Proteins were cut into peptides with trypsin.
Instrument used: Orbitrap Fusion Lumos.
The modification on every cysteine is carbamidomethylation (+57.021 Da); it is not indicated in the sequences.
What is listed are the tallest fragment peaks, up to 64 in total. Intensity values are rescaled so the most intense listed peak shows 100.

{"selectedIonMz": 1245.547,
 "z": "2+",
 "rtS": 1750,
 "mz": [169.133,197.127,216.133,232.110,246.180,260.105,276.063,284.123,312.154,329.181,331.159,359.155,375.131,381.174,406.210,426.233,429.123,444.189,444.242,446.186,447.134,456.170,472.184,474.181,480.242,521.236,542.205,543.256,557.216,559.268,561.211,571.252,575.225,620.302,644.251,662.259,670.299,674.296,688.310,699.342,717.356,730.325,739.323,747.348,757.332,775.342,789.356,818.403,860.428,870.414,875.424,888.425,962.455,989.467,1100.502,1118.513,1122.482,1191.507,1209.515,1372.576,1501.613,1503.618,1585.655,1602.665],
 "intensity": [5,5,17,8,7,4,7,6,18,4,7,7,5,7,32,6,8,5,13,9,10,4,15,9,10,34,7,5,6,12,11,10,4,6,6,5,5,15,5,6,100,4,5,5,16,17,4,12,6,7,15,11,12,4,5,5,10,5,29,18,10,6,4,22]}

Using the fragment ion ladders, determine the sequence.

Precursor neutral mass is 2489.079 Da (m/z 1245.547, charge state 2+).

The y-ion series, read from the C-terminus, with a start of 19.018 (water plus a proton):
y2 246.180: +227.162 = possibly K + V
y3 406.210: +160.030 = C(+57.02)
y4 521.236: +115.026 = D
y5 620.302: +99.066 = V
y6 717.356: +97.054 = P
y7 818.403: +101.047 = T
y8 875.424: +57.021 = G
y9 962.455: +87.031 = S
y10 1122.482: +160.027 = C(+57.02)
y11 1209.515: +87.033 = S
y12 1372.576: +163.061 = Y
y13 1501.613: +129.037 = E
y14 1602.665: +101.052 = T
MH+ exceeds the last y ion by 887.42, corresponding to a stretch that the mass alone does not identify

The b-ion series, read from the N-terminus, with a start of 1.007 (one proton):
b? 444.242: +443.235 = a stretch that the mass alone does not identify
b? 559.268: +115.026 = D
b? 674.296: +115.028 = D
b? 775.342: +101.046 = T
b? 888.425: +113.083 = L/I
b? 989.467: +101.042 = T
b? 1118.513: +129.046 = E

Reading, N- to C-terminus: {443.235}DDTLTEYSCSGTPVDC{227.162} (unresolved stretches are given as masses). Mass does not tell L from I, so L stands for either.

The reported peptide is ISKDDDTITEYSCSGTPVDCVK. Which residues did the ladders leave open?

443.235 = ISKD (calculated 443.238)
227.162 = VK (calculated 227.163)
Total: 2489.094 Da calculated, 2489.079 Da from the precursor.

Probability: 99%
Identified fragments: 246.180: y2 | 406.210: y3 | 521.236: y4 | 620.302: y5 | 717.356: y6 | 818.403: y7 | 875.424: y8 | 962.455: y9 | 1122.482: y10 | 1209.515: y11 | 1372.576: y12 | 1501.613: y13 | 1602.665: y14 | 444.242: b4 | 559.268: b5 | 674.296: b6 | 775.342: b7 | 888.425: b8 | 989.467: b9 | 1118.513: b10 | 699.342: y6-H2O | 1191.507: y11-H2O | 426.233: b4-H2O | 757.332: b7-H2O | 870.414: b8-H2O | 1100.502: b10-H2O | 747.348: a7 | 860.428: a8 | 169.133: internal PV-CO | 197.127: internal PV | 216.133: internal SK | 232.110: internal CV-CO | 260.105: internal CV | 276.063: internal DC | 312.154: internal PVD | 331.159: internal SKD | 359.155: internal KDD | 375.131: internal VDC | 446.186: internal SKDD | 447.134: internal DDDT | 472.184: internal PVDC | 474.181: internal KDDD | 571.252: internal PVDCV